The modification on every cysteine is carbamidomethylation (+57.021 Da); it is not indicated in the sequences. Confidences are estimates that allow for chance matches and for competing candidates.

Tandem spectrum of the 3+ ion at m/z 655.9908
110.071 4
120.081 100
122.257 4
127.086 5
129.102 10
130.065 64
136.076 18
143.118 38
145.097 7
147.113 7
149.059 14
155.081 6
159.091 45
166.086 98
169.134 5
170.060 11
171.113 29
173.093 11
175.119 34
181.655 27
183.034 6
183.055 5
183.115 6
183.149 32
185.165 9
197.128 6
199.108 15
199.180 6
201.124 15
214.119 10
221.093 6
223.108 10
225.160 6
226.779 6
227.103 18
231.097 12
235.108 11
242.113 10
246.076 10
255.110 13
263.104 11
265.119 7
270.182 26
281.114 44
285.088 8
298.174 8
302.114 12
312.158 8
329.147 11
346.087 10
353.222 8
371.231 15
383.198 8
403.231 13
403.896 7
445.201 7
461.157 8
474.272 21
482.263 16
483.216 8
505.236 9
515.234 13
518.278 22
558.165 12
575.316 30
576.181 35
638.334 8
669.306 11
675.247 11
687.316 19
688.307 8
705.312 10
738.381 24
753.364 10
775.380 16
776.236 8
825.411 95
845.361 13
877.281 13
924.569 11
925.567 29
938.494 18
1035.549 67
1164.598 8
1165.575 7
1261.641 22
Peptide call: ATSSATWPEPISYTALDR
Estimated confidence: confident
Next best: n/a
Mods: none; Theoretical neutral mass: 1964.9480 Da; Share of listed intensity explained: 31%; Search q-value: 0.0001; From protein: L-aspartate oxidase (nadB, P9WJJ9); Protein positions: 407-424; Precursor neutral mass: 1964.951 Da; Order taken from the database: A1-T2, S3-W7, L16-D17
Assigned peaks:
136.08,immonium Y
145.10,a2
155.08,b2-H2O
159.09,immonium W
173.09,b2
175.12,y1
242.11,b3-H2O
329.15,b4-H2O
403.23,y3
474.27,y4
518.28,y9 2+
575.32,y5
687.32,b7-H2O
738.38,y6
825.41,y7
938.49,y8
1035.55,y9
1164.60,y10
1261.64,y11

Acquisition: The sample is from Mycobacterium tuberculosis H37Rv. For digestion, trypsin was used. The measurements were made on Orbitrap Eclipse.